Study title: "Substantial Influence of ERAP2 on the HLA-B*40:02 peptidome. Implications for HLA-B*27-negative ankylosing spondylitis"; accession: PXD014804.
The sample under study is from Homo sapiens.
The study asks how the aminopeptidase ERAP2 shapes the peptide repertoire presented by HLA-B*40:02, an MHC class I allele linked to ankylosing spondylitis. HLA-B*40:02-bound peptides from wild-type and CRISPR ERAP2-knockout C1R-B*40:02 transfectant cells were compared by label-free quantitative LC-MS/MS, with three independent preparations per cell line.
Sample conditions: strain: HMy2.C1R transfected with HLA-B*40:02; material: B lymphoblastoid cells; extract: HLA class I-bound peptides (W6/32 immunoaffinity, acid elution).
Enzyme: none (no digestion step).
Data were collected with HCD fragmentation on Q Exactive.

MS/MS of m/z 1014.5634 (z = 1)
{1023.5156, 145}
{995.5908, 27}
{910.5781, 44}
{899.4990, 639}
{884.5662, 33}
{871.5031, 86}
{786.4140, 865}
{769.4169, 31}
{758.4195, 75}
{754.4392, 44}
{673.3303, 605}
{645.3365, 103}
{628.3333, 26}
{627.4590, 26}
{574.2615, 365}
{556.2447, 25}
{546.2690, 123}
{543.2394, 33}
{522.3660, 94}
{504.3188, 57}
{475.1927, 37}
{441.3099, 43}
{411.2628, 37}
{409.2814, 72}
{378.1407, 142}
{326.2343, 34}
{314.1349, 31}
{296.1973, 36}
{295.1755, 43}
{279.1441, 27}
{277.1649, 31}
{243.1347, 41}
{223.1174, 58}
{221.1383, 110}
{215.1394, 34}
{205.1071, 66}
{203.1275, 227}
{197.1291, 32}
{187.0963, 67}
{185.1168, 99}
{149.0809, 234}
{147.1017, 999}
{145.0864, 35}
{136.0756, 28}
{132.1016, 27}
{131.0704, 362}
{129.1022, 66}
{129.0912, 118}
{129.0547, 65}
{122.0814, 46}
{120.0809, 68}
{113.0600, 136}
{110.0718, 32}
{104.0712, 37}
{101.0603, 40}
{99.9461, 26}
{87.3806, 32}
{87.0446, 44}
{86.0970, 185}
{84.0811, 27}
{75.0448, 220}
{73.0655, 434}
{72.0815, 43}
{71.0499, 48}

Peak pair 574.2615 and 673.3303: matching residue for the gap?
Taking the difference yields 99.0688, in agreement with valine (V), residue mass 99.0684.

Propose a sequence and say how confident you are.
(pyro)-QEHPVVLLP
Estimated probability: 0.99
Competing matches: -

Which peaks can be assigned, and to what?
786.4140: b_7, 899.4990: b_8, 673.3303: b_6, 574.2615: b_5, 86.0970: imm L/I, 378.1407: b_3, 546.2690: a_5, 645.3365: a_6, 522.3660: internal-PVVLL, 871.5031: a_8, 758.4195: a_7, 409.2814: internal-PVVL, 72.0815: imm V, 441.3099: y_4, 475.1927: b_4, 296.1973: internal-PVV, 110.0718: imm H